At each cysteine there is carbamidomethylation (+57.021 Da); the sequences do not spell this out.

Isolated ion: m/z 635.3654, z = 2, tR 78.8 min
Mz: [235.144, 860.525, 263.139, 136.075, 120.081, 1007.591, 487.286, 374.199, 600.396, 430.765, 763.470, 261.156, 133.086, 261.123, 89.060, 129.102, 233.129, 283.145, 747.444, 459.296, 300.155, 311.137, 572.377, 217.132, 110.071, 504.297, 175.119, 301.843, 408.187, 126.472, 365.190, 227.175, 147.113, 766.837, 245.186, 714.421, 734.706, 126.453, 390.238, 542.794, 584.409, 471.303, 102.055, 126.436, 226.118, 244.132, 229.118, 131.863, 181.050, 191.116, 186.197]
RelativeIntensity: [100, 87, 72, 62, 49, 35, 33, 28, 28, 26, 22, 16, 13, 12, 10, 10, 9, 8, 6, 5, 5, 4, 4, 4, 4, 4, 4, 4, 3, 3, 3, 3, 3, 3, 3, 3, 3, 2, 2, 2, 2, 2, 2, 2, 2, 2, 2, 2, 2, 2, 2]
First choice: VYFPYLLINK, probability 99%
PTMs: none | Calculated mass: 1268.7169 Da | Precursor mass error: -0.5 ppm | Matched intensity: 74% | Backbone bonds with an ion: 5 of 9 | Protein match: DNA polymerase (SMACR_07548, A0A8S8ZY38) | Location: 761-770 | Protein's organism: Sordaria macrospora | Measured neutral mass: 1268.716 Da | Residues the ladder does not order: V1-Y2, Y5-I8
Peak labels:
mz,ion
120.081,imm F
129.102,y1-H2O
136.075,imm Y
147.113,y1
227.175,int. LL
233.129,int. PY-CO
235.144,a2
244.132,y2-NH3
261.123,int. PY
261.156,y2
263.139,b2
283.145,int. YF-CO
311.137,int. YF
390.238,int. YLL
430.765,y7++
504.297,y8++
714.421,int. PYLLIN
763.470,y6
860.525,y7
1007.591,y8

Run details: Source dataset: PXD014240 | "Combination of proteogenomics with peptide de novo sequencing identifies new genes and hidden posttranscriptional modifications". The biological material was derived from Sordaria macrospora. The sample: strain: R19027 (wild type); genotype: wild type; genome: PRJNA391581; material: mycelium; time: 7 days; medium: BMM liquid medium; method: trypsin digestion, pH 8. Proteins were cut into peptides with trypsin.